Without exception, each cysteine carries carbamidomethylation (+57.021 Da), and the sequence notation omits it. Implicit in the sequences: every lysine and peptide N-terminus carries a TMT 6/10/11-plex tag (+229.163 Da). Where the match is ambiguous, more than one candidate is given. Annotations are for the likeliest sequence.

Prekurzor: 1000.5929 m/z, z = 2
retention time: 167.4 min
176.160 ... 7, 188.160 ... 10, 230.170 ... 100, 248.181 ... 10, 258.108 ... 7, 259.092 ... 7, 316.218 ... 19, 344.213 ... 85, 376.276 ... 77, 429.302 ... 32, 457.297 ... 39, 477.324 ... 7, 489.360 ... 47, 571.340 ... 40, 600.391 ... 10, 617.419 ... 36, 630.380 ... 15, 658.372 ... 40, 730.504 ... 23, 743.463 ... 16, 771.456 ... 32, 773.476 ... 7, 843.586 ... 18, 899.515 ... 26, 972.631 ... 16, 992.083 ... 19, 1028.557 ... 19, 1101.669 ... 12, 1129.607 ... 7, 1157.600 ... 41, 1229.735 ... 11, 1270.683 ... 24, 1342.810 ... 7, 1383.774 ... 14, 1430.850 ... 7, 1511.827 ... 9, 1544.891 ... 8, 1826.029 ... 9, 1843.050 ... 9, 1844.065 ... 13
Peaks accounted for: y1 at 376.276, y2 at 489.360, y3 at 617.419, y4 at 730.504, y5 at 843.586, y6 at 972.631, y7 at 1101.669, y8 at 1229.735, y9 at 1342.810, b1 at 344.213, b2 at 457.297, b3 at 571.340, b4 at 658.372, b5 at 771.456, b6 at 899.515, b7 at 1028.557, b8 at 1157.600, b9 at 1270.683, b10 at 1383.774, b11 at 1511.827, y3-17 at 600.391, a1 at 316.218, a2 at 429.302, a4 at 630.380, a5 at 743.463, a8 at 1129.607, p-17^2+ at 992.083, internal QE at 258.108, internal EE at 259.092, whole tag at 230.170
Putative peptide: NINSLQEELLQLK
Conf.: firm, 99%
Mods: only the fixed ones | Molecular formula: C83[13C]8H156N20[15N]2O27 | Precursor mass error: -0.3 ppm | Matched intensity: 91% | Backbone bonds with an ion: 12 of 12 | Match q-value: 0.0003 | Order taken from the database: none

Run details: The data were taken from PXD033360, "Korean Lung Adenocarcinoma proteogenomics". Sampled organism(s): Homo sapiens. The digestion used trypsin. Peptides were fragmented with HCD and the spectra were recorded on Q Exactive.